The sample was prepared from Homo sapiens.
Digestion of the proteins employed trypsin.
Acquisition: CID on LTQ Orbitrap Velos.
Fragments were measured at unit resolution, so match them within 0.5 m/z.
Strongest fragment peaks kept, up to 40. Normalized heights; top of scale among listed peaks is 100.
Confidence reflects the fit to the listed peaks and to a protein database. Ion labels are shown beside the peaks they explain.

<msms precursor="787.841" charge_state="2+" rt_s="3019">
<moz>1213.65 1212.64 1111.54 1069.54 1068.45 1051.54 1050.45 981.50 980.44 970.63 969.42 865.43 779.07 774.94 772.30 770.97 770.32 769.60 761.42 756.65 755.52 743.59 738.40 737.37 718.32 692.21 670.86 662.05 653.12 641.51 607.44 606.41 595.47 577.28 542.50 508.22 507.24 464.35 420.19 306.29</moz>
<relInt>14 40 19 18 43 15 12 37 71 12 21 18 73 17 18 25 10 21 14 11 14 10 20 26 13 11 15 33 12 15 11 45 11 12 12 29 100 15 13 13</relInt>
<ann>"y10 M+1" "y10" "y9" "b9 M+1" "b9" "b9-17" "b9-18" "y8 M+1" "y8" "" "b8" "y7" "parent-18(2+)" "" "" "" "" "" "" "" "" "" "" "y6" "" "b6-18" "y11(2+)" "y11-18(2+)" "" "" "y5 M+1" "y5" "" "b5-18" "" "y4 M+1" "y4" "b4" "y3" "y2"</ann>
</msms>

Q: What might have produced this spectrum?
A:
1) SFQTMDQMVSNMR | near certain, 99%

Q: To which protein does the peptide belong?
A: Myeloid leukemia factor 1 (MLF1, P58340), residues 71 to 83.

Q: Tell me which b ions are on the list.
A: b4, b8 and b9.